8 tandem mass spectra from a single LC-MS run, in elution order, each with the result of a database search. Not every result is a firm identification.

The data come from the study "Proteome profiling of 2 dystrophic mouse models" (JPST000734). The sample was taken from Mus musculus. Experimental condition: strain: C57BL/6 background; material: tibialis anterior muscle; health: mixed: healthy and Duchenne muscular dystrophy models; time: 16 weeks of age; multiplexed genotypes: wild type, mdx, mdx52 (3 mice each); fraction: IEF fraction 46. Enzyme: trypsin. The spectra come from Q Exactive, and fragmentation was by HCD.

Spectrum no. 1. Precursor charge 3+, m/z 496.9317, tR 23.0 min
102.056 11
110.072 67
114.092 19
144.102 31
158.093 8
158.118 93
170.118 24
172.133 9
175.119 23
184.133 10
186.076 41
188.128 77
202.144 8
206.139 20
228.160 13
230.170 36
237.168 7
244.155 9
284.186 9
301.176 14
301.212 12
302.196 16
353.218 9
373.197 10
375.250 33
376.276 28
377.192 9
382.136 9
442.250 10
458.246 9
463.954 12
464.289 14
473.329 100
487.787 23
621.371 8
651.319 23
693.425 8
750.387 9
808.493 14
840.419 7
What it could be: no peptide assigned

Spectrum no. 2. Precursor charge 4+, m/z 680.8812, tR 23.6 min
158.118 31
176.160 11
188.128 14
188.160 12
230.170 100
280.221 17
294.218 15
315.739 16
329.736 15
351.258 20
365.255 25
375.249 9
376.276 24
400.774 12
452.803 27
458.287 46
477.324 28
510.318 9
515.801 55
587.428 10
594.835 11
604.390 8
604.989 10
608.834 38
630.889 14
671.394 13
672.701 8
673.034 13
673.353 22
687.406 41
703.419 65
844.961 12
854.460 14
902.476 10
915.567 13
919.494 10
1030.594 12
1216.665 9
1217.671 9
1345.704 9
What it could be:
#1 (+229.16)-K(+229.16)AAADDGEEPK(+229.16)SEPETK(+229.16) as its M+2 isotope (firm, 99%)
Backbone bonds with an ion: 12 of 16 | Source protein: DNA repair nuclease/redox regulator APEX1 (Apex1, P28352) | Residues: 7-23 | Protein's organism: Mus musculus | Order not fixed by the main ion series: G7-E8, P10-K11, S12-E13, P14-E15
Matched peaks:
158.118 31 ?
176.160 11 ?
188.128 14 ?
188.160 12 ?
230.170 100 intact tag
280.221 17 ?
294.218 15 b(1) 2+
315.739 16 ?
329.736 15 b(2) 2+
351.258 20 ?
365.255 25 b(3) 2+
375.249 9 ?
376.276 24 y(1)
400.774 12 b(4) 2+
452.803 27 ?
458.287 46 b(5) 2+
477.324 28 y(2)
510.318 9 ?
515.801 55 b(6) 2+
587.428 10 b(1)
594.835 11 ?
604.390 8 ?
604.989 10 ?
608.834 38 b(8) 2+
630.889 14 ?
671.394 13 int. EPK(+229.16)S
672.701 8 b(13) 3+
673.034 13 b(13) 3+ iso1
673.353 22 b(9) 2+
687.406 41 y(8) 2+
703.419 65 y(4)
844.961 12 y(11) 2+
854.460 14 ?
902.476 10 y(12) 2+
915.567 13 b(5)
919.494 10 y(6)
1030.594 12 b(6)
1216.665 9 b(8)
1217.671 9 b(8) iso1
1345.704 9 b(9)

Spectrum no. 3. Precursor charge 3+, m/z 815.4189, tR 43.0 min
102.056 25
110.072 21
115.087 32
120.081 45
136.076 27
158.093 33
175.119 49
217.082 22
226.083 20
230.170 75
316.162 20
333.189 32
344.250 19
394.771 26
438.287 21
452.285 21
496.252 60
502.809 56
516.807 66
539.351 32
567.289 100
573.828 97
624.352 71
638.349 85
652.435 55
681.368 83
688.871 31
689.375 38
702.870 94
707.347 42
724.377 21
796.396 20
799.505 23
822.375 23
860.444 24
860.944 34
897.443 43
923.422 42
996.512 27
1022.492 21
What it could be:
#1 (+229.16)-RIGIFSENEEVTDRAYTGR as its M+2 isotope (good, 90%)
Backbone bonds with an ion: 10 of 18 | Source protein: Sarcoplasmic/endoplasmic reticulum calcium ATPase 1 (Atp2a1, Q8R429) | Residues: 638-656 | Protein's organism: Mus musculus | Order not fixed by the main ion series: R1-S6, V11-D13, T17-G18
Matched peaks:
102.056 25 imm(E)
110.072 21 ?
115.087 32 ?
120.081 45 imm(F)
136.076 27 imm(Y)
158.093 33 y(1)-NH3
175.119 49 y(1)
217.082 22 int. SE
226.083 20 ?
230.170 75 intact tag
316.162 20 y(3)-NH3
333.189 32 y(3)
344.250 19 ?
394.771 26 ?
438.287 21 ?
452.285 21 b(6) 2+
496.252 60 y(4)
502.809 56 ?
516.807 66 b(7) 2+
539.351 32 b(3)-NH3
567.289 100 y(5)
573.828 97 b(8) 2+
624.352 71 ?
638.349 85 b(9) 2+
652.435 55 b(4)-NH3
681.368 83 ?
688.871 31 ?
689.375 38 ?
702.870 94 b(10) 2+
707.347 42 ?
724.377 21 ?
796.396 20 ?
799.505 23 b(5)-NH3
822.375 23 ?
860.444 24 b(13) 2+
860.944 34 b(13) 2+ iso1
897.443 43 ?
923.422 42 ?
996.512 27 ?
1022.492 21 ?

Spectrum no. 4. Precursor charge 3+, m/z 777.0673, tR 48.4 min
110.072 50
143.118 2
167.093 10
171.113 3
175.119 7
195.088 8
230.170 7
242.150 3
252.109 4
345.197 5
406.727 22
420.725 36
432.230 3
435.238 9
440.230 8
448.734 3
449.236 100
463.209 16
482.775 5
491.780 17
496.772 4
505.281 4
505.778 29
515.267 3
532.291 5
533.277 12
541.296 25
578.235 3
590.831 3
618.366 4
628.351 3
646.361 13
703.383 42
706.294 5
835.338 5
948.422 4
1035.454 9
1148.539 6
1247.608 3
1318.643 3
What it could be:
#1 (+229.16)-DSTIGHGLAVLSLEQDC(+57.02)QR as its M+1 isotope (firm, 99%)
Backbone bonds with an ion: 17 of 18 | Source protein: Transforming, acidic coiled-coil containing protein 2 (Tacc2, E9Q8T1) | Residues: 755-773 | Protein's organism: Mus musculus | Order not fixed by the main ion series: C17-Q18
Matched peaks:
110.072 50 imm(H)
143.118 2 int. IG-CO
167.093 10 int. GH-CO
171.113 3 int. IG
175.119 7 y(1)
195.088 8 int. GH
230.170 7 intact tag
242.150 3 int. GLA
252.109 4 int. GHG
345.197 5 b(1)
406.727 22 ?
420.725 36 b(6) 2+
432.230 3 b(2)
435.238 9 ?
440.230 8 b(7)-H2O 2+
448.734 3 ?
449.236 100 b(7) 2+
463.209 16 y(3)
482.775 5 ?
491.780 17 ?
496.772 4 b(8)-H2O 2+
505.281 4 a(3)
505.778 29 b(8) 2+
515.267 3 b(3)-H2O
532.291 5 b(9)-H2O 2+
533.277 12 b(3)
541.296 25 b(9) 2+
578.235 3 y(4)
590.831 3 b(10) 2+
618.366 4 a(4)
628.351 3 b(4)-H2O
646.361 13 b(4)
703.383 42 b(5)
706.294 5 y(5)
835.338 5 y(6)
948.422 4 y(7)
1035.454 9 y(8)
1148.539 6 y(9)
1247.608 3 y(10)
1318.643 3 y(11)

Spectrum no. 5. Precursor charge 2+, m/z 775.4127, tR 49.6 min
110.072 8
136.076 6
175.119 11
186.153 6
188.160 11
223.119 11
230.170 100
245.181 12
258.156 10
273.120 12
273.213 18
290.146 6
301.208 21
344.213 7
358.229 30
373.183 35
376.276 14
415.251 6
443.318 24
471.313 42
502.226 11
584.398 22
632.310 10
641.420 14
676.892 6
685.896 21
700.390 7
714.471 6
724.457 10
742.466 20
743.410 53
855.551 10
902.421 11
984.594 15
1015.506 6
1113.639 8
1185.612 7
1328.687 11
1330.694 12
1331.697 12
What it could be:
#1 (+229.16)-AGLLGTLEEM(+15.99)RD (firm, 99%)
Error: +5.7 ppm | Backbone bonds with an ion: 10 of 11 | Order not fixed by the main ion series: R11-D12
Matched peaks:
110.072 8 ?
136.076 6 ?
175.119 11 ?
186.153 6 ?
188.160 11 ?
223.119 11 ?
230.170 100 intact tag
245.181 12 ?
258.156 10 ?
273.120 12 y(2)-NH3
273.213 18 a(1)
290.146 6 y(2)
301.208 21 b(1)
344.213 7 ?
358.229 30 b(2)
373.183 35 y(3)-CH4SO
376.276 14 ?
415.251 6 ?
443.318 24 a(3)
471.313 42 b(3)
502.226 11 y(4)-CH4SO
584.398 22 b(4)
632.310 10 ?
641.420 14 b(5)
676.892 6 ?
685.896 21 ?
700.390 7 ?
714.471 6 a(6)
724.457 10 b(6)-H2O
742.466 20 b(6)
743.410 53 precursor-CH4SO 2+
855.551 10 b(7)
902.421 11 y(8)-CH4SO
984.594 15 b(8)
1015.506 6 y(9)-CH4SO
1113.639 8 b(9)
1185.612 7 y(11)-CH4SO
1328.687 11 ?
1330.694 12 ?
1331.697 12 ?

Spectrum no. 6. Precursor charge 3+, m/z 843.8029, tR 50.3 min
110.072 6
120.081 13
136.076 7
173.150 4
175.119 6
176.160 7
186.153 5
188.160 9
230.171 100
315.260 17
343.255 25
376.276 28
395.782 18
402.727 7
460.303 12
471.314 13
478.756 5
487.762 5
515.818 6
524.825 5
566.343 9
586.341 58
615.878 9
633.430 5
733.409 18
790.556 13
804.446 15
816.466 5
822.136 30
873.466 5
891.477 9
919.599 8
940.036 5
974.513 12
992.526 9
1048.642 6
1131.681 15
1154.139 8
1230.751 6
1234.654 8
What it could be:
#1 (+229.16)-LQDFASTIEVM(+15.99)EEGK(+229.16)K(+229.16) as its M+1 isotope (firm, 99%)
Backbone bonds with an ion: 12 of 15 | Source protein: Myosin-11 (Myh11, O08638) | Residues: 1380-1395 | Protein's organism: Mus musculus | Order not fixed by the main ion series: I8-E9, V10-M11, G14-K15
Matched peaks:
110.072 6 ?
120.081 13 imm(F)
136.076 7 ?
173.150 4 ?
175.119 6 ?
176.160 7 ?
186.153 5 ?
188.160 9 ?
230.171 100 intact tag
315.260 17 a(1)
343.255 25 b(1)
376.276 28 y(1)
395.782 18 y(3) 2+
402.727 7 ?
460.303 12 y(4) 2+
471.314 13 b(2)
478.756 5 ?
487.762 5 ?
515.818 6 y(5)-H2O 2+
524.825 5 y(5) 2+
566.343 9 ?
586.341 58 b(3)
615.878 9 ?
633.430 5 ?
733.409 18 b(4)
790.556 13 y(3)
804.446 15 b(5)
816.466 5 ?
822.136 30 precursor-CH4SO 3+
873.466 5 b(6)-H2O
891.477 9 b(6)
919.599 8 y(4)
940.036 5 ?
974.513 12 b(7)-H2O
992.526 9 b(7)
1048.642 6 y(5)
1131.681 15 y(6)-CH4SO
1154.139 8 ?
1230.751 6 y(7)-CH4SO
1234.654 8 b(9)

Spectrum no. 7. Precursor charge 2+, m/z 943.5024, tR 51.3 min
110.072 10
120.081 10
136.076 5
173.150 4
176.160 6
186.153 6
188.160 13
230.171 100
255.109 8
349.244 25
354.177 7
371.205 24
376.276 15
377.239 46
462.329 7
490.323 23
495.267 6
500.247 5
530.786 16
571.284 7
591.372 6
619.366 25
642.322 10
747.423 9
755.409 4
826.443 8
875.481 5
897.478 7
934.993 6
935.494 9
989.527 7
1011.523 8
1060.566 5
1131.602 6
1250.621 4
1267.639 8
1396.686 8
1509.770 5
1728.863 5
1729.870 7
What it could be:
#1 (+229.16)-FLEQQNAALAAEVN(-17.03)R (fair, 70%)
Matched peaks:
110.072 10 ?
120.081 10 imm(F)
136.076 5 ?
173.150 4 ?
176.160 6 ?
186.153 6 ?
188.160 13 ?
230.171 100 intact tag
255.109 8 y(2)-NH3
349.244 25 a(1)
354.177 7 y(3)-NH3
371.205 24 y(3)
376.276 15 ?
377.239 46 b(1)
462.329 7 a(2)
490.323 23 b(2)
495.267 6 ?
500.247 5 y(4)
530.786 16 ?
571.284 7 y(5)
591.372 6 a(3)
619.366 25 b(3)
642.322 10 y(6)
747.423 9 b(4)
755.409 4 y(7)
826.443 8 y(8)
875.481 5 b(5)
897.478 7 y(9)
934.993 6 precursor-NH3 2+
935.494 9 precursor-NH3 2+ iso1
989.527 7 b(6)
1011.523 8 y(10)
1060.566 5 b(7)
1131.602 6 b(8)
1250.621 4 y(12)-NH3
1267.639 8 y(12)
1396.686 8 y(13)
1509.770 5 y(14)
1728.863 5 ?
1729.870 7 ?

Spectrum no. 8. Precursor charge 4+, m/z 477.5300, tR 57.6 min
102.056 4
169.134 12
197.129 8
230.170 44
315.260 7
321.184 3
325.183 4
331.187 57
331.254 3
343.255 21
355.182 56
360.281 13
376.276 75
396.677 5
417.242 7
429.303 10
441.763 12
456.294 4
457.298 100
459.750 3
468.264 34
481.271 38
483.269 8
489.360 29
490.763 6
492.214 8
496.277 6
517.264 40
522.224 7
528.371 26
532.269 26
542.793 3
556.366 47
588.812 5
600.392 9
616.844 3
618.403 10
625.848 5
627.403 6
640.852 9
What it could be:
#1 (+229.16)-LNVAPVSDIIEIK(+229.16) plus a calcium ion in place of two protons (+37.947 Da), site not determined (good, 90%)
Source protein: Electron transfer flavoprotein subunit alpha, mitochondrial (Etfa, Q99LC5) | Residues: 127-139 | Protein's organism: Mus musculus
Matched peaks:
102.056 4 ?
169.134 12 int. PV-CO
197.129 8 int. PV
230.170 44 intact tag
315.260 7 a(1)
321.184 3 ?
325.183 4 ?
331.187 57 ?
331.254 3 ?
343.255 21 b(1)
355.182 56 ?
360.281 13 ?
376.276 75 y(1)
396.677 5 ?
417.242 7 ?
429.303 10 a(2)
441.763 12 y(5) 2+
456.294 4 ?
457.298 100 b(2)
459.750 3 ?
468.264 34 ?
481.271 38 ?
483.269 8 ?
489.360 29 y(2)
490.763 6 y(6)-NH3 2+
492.214 8 ?
496.277 6 ?
517.264 40 ?
522.224 7 ?
528.371 26 a(3)
532.269 26 ?
542.793 3 y(7) 2+
556.366 47 b(3)
588.812 5 ?
600.392 9 ?
616.844 3 ?
618.403 10 ?
625.848 5 ?
627.403 6 b(4)
640.852 9 y(9) 2+